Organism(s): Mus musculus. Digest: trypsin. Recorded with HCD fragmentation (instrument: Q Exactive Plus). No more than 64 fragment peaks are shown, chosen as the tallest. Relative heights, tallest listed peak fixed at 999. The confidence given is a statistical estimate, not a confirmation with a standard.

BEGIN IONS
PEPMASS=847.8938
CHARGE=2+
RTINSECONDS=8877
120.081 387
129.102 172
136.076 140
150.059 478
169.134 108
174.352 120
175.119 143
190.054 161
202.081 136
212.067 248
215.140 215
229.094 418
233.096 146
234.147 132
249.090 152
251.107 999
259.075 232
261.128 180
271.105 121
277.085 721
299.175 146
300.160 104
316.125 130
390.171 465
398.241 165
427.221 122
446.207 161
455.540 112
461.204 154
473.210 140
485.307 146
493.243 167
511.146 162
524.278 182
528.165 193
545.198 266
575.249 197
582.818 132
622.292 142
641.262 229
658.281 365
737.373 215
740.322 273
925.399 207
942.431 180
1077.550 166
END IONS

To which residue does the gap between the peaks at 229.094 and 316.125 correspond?
Measured gap 87.031 versus residue mass 87.032: a match to serine (S).

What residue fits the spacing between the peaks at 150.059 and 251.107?
The match is threonine (T): gap 101.048, residue mass 101.048.

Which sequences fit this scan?
NNSNDIVNAIM(+15.99)ELTM
Match confidence: 99%

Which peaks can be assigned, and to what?
150.059,y1
202.081,int NS
212.067,b2-NH3
215.140,int LT
229.094,b2
233.096,y2-H2O
249.090,int M(+15.99)E-CO
251.107,y2
259.075,int M(+15.99)E-H2O
261.128,int IM(+15.99)
277.085,int M(+15.99)E
316.125,b3
390.171,int IM(+15.99)E
398.241,int IVNA
446.207,int NAIM(+15.99)
461.204,int AIM(+15.99)E
528.165,b5-NH3
545.198,b5
658.281,b6
740.322,b7-NH3
925.399,b9-NH3
942.431,b9

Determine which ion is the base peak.
The m/z 251.107 peak is y2, meaning the last 2 residues (TM), charge 1+.

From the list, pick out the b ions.
b2, b3, b5, b6 and b9.